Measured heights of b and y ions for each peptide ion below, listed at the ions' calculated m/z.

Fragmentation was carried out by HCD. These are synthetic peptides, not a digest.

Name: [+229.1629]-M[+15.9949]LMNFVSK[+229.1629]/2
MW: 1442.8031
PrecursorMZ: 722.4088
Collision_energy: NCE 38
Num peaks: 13
376.2757 57 y1
377.2056 37 b1
463.3078 100 y2
490.2897 13 b2
562.3762 45 y3
621.3301 7 b3
709.4446 35 y4
735.3731 6 b4
823.4875 36 y5
882.4415 4 b5
954.5280 27 y6
981.5099 4 b6
1067.6121 26 y7

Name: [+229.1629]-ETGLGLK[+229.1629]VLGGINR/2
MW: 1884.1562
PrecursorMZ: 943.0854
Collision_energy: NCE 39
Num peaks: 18
175.1190 94 y1
359.2128 100 b1
460.2605 35 b2
516.2889 57 y5
517.2819 28 b3
579.3683 38 b7^2+
628.4060 35 y10^2+
628.9026 32 b8^2+
629.3729 44 y6
630.3660 39 b4
685.4446 39 b9^2+
687.3875 36 b5
728.4413 33 y7
742.4661 27 b11^2+
763.9826 33 y13^2+
856.0295 29 b13^2+
1425.9103 35 y12
1526.9580 32 y13

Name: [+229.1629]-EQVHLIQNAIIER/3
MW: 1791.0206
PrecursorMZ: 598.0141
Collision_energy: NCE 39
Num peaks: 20
175.1190 15 y1
304.1616 3 y2
359.2128 4 b1
362.2030 100 b4^2+
417.2456 5 y3
418.7450 21 b5^2+
475.2870 3 b6^2+
487.2714 24 b2
530.3297 4 y4
539.3163 3 b7^2+
586.3398 48 b3
596.3378 3 b8^2+
601.3668 6 y5
631.8564 3 b9^2+
715.4097 10 y6
723.3987 11 b4
836.4828 2 b5
843.4683 14 y7
956.5524 11 y8
1069.6365 4 y9

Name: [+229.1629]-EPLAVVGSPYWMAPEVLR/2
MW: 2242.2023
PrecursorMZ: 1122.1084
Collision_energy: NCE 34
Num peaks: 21
175.1190 13 y1
359.2128 100 b1
387.2714 7 y3
456.2656 8 b2
569.3496 22 b3
613.3668 17 y5
640.3867 41 b4
684.4039 7 y6
739.4551 40 b5
815.4444 10 y7
838.5236 31 b6
895.5450 12 b7
943.0057 7 y17^2+
982.5771 21 b8
1001.5237 7 y8
1261.6398 35 y10
1348.6719 13 y11
1405.6932 34 y12
1504.7617 34 y13
1603.8301 11 y14
1885.0040 19 y17

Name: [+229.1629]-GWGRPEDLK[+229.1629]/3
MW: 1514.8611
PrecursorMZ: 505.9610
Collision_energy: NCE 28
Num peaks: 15
287.1917 6 b1
343.7004 67 b4^2+
376.2757 23 y1
415.7447 23 y5^2+
456.7481 18 b6^2+
473.2710 10 b2
489.3598 60 y2
514.2616 100 b7^2+
522.3060 4 y7^2+
530.2924 9 b3
570.8036 5 b8^2+
604.3867 21 y3
615.3456 4 y8^2+
733.4293 4 y4
830.4821 23 y5

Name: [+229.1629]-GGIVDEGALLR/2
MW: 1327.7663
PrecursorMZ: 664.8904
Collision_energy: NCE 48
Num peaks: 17
175.1190 100 y1
287.1917 16 b1
288.2030 11 y2
344.2131 42 b2
401.2871 5 y3
457.2972 51 b3
472.3242 3 y4
529.3456 29 y5
556.3656 26 b4
658.3882 38 y6
671.3926 54 b5
773.4152 4 y7
800.4351 13 b6
857.4566 29 b7
872.4836 2 y8
928.4937 12 b8
1042.5891 2 y10

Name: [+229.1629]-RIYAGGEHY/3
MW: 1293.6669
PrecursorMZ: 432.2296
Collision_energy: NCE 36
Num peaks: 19
182.0812 20 y1
193.6393 14 b1^2+
250.1813 2 b2^2+
319.1401 19 y2
331.7130 4 b3^2+
367.2315 5 b4^2+
386.2713 11 b1
395.7423 17 b5^2+
424.2530 51 b6^2+
488.7743 100 b7^2+
499.3554 2 b2
557.3038 2 b8^2+
562.2256 7 y5
633.2627 6 y6
662.4187 3 b3
733.4558 2 b4
790.4773 8 b5
847.4988 31 b6
976.5413 16 b7

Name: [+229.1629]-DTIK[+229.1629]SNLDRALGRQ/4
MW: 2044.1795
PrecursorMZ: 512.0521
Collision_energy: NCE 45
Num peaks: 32
147.0764 28 y1
237.1452 1 y4^2+
303.1775 5 y2
310.1823 7 y8^3+
345.1971 45 b1
350.7143 50 y6^2+
360.1990 35 y3
408.2278 2 y7^2+
446.2448 69 b2
458.7970 70 b4^2+
464.7698 5 y8^2+
473.2831 39 y4
496.2932 3 y11^3+
501.2961 30 b9^3+
502.3130 33 b5^2+
521.7913 3 y9^2+
524.9752 28 b10^3+
533.9879 2 y12^3+
544.3202 45 y5
559.3289 100 b3
562.6699 5 b11^3+
565.3073 6 y10^2+
567.6705 15 y13^3+
581.6770 26 b12^3+
615.8765 7 b7^2+
673.3900 33 b8^2+
700.4213 6 y6
743.9362 3 y11^2+
751.4406 5 b9^2+
786.9591 2 b10^2+
851.0021 3 y13^2+
872.0119 2 b12^2+

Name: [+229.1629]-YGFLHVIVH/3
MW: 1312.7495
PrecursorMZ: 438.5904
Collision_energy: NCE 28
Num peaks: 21
156.0768 65 y1
255.1452 19 y2
302.6819 40 y5^2+
359.2239 5 y6^2+
368.2292 16 y3
393.2336 3 b1
424.2368 75 b5^2+
432.7581 1 y7^2+
450.2550 19 b2
461.2689 1 y8^2+
467.2976 32 y4
473.7710 50 b6^2+
530.3130 24 b7^2+
579.8473 9 b8^2+
597.3234 87 b3
604.3566 20 y5
710.4075 100 b4
717.4406 2 y6
847.4664 6 b5
921.5305 2 y8
946.5348 1 b6

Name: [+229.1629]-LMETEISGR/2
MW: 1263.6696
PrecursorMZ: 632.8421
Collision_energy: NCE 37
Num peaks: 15
175.1190 35 y1
232.1404 9 y2
319.1725 5 y3
343.2543 70 b1
432.2565 23 y4
474.2948 13 b2
561.2991 4 y5
603.3373 20 b3
662.3468 17 y6
704.3850 14 b4
791.3893 12 y7
833.4276 50 b5
922.4299 100 y8
946.5117 10 b6
1033.5437 7 b7